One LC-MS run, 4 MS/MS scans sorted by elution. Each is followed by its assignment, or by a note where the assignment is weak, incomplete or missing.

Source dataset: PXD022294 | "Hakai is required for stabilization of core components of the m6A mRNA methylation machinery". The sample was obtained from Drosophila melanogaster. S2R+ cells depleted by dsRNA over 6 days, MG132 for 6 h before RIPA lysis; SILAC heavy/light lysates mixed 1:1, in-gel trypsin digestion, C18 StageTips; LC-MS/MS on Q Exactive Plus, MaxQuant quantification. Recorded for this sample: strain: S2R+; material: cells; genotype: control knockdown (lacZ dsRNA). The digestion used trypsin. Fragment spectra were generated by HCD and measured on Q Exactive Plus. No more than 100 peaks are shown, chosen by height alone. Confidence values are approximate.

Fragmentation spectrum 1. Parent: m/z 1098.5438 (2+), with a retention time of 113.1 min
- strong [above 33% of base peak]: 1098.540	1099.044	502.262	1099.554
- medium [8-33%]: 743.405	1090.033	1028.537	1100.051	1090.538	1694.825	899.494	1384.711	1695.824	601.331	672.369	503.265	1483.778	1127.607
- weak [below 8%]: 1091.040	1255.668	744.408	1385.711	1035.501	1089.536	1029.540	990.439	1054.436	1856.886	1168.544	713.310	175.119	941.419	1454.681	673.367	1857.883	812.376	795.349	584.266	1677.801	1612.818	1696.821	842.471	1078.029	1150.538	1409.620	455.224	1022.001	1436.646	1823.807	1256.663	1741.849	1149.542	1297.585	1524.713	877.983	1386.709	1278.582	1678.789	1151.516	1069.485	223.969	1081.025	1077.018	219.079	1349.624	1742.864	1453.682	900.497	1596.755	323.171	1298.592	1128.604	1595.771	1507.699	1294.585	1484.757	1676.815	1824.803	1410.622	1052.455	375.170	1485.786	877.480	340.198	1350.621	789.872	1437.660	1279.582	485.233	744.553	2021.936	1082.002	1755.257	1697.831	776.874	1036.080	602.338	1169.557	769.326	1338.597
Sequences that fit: none found

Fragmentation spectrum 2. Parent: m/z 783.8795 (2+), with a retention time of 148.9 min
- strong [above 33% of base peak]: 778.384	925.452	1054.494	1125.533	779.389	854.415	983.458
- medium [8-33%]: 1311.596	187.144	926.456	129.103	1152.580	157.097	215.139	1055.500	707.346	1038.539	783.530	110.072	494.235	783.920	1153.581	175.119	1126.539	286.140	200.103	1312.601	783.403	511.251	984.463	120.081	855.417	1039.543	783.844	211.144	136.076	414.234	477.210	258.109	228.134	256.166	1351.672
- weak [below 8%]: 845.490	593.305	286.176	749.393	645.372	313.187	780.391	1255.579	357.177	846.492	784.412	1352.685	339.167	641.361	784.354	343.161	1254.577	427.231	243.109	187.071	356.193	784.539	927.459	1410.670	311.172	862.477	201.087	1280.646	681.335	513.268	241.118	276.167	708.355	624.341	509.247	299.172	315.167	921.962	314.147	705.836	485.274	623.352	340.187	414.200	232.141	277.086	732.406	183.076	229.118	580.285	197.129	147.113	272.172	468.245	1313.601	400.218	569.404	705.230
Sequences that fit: {"GVVGEAAEFNVW[+31.9898]TR": "high"}
Identified fragments:
- imm F, 120.081
- a2+, 129.103
- b2+, 157.097
- y1+, 175.119
- b3+, 256.166
- internal GEA, 258.109
- y2+, 276.167
- internal VGE, 286.140
- b4+, 313.187
- internal VGEA, 357.177
- y3-NH3+, 477.210
- a6+, 485.274
- y3+, 494.235
- b6+, 513.268
- y4+, 593.305
- y12++, 705.836
- y5+, 707.346
- y5+ isotope, 708.355
- y6+, 854.415
- y6+ isotope, 855.417
- y7+, 983.458
- y7+ isotope, 984.463
- y8+, 1054.494
- y8+ isotope, 1055.500
- y9+, 1125.533
- y9+ isotope, 1126.539
- y10+, 1254.577
- y10+ isotope, 1255.579
- y11+, 1311.596
- y11+ isotope, 1312.601
- y11+ 2nd isotope, 1313.601
- y12+, 1410.670

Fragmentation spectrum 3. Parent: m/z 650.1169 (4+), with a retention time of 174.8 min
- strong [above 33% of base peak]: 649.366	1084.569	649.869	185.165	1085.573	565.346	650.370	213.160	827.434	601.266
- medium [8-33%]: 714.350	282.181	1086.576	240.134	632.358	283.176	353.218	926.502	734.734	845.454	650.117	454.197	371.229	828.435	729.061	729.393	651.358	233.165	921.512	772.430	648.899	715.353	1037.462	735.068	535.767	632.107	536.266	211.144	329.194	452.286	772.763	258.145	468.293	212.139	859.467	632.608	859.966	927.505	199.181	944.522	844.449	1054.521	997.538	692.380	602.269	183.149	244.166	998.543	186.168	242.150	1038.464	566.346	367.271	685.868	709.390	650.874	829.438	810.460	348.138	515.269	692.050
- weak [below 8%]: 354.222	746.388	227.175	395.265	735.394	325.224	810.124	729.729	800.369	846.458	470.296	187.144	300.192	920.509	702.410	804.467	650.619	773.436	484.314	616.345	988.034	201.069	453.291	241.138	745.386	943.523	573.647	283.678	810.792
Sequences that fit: {"APLIQVEKPHILLDC[+125.0477]VHPPVPR at M+1": "very high"}
Identified fragments:
- b3+, 282.181
- y5++, 283.176
- y5++ isotope, 283.678
- a4+, 367.271
- b4+, 395.265
- internal PLIQ, 452.286
- internal PLIQ isotope, 453.291
- y4+, 468.293
- y8++, 515.269
- y5+, 565.346
- y5+ isotope, 566.346
- y21++++, 632.107
- b16+++, 632.358
- p++++, 649.869
- p++++ isotope, 650.117
- p++++ 2nd isotope, 650.370
- p++++ 3rd isotope, 650.619
- y11++, 685.868
- y17+++, 692.050
- y17+++ isotope, 692.380
- y6+, 702.410
- y18+++, 734.734
- y18+++ isotope, 735.068
- y19+++, 772.430
- y19+++ isotope, 772.763
- y20+++, 810.124
- y20+++ isotope, 810.460
- y20+++ 2nd isotope, 810.792
- y14++, 859.467
- y14++ isotope, 859.966
- y16++, 988.034

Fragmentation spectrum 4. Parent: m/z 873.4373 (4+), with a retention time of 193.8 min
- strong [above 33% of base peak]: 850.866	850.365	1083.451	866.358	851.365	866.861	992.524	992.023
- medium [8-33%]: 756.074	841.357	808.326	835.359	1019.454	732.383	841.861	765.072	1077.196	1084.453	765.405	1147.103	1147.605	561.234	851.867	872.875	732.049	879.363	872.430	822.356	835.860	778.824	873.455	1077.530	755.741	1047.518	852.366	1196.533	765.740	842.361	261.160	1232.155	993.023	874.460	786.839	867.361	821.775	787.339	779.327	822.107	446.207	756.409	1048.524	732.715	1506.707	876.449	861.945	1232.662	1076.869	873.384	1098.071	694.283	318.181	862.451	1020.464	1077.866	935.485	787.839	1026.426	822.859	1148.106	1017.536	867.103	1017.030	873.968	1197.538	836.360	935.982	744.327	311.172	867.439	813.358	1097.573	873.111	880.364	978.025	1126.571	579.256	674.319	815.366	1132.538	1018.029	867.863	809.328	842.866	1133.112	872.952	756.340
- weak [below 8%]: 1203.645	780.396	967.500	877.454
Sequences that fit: {"IFGIDNVSGKHHWQLHLPNVIGFANDEQM[+15.9949]R at M+2": "high"}
Identified fragments:
- b2+, 261.160
- internal PNV, 311.172
- b3+, 318.181
- y4+, 579.256
- y5+, 694.283
- b19+++, 732.049
- b19+++ isotope, 732.383
- b19+++ 2nd isotope, 732.715
- y6-CH4SO+, 744.327
- b20+++, 765.072
- b20+++ isotope, 765.405
- b20+++ 2nd isotope, 765.740
- y6+, 808.326
- y6+ isotope, 809.328
- y7-CH4SO+, 815.366
- b22+++, 821.775
- b22+++ isotope, 822.107
- y7+, 879.363
- y7+ isotope, 880.364
- b16++, 935.485
- b16++ isotope, 935.982
- b17++, 992.023
- b17++ isotope, 992.524
- b17++ 2nd isotope, 993.023
- y9-CH4SO+, 1019.454
- y9-CH4SO+ isotope, 1020.464
- y8+, 1026.426
- y28+++, 1076.869
- y28+++ isotope, 1077.196
- y28+++ 2nd isotope, 1077.530
- y28+++ 3rd isotope, 1077.866
- y9+, 1083.451
- y9+ isotope, 1084.453
- b19++, 1097.573
- b19++ isotope, 1098.071
- y10-CH4SO+, 1132.538
- b20++, 1147.103
- b20++ isotope, 1147.605
- b20++ 2nd isotope, 1148.106
- y10+, 1196.533
- y10+ isotope, 1197.538
- b21++, 1203.645
- b22++, 1232.155
- b22++ isotope, 1232.662
- y13+, 1506.707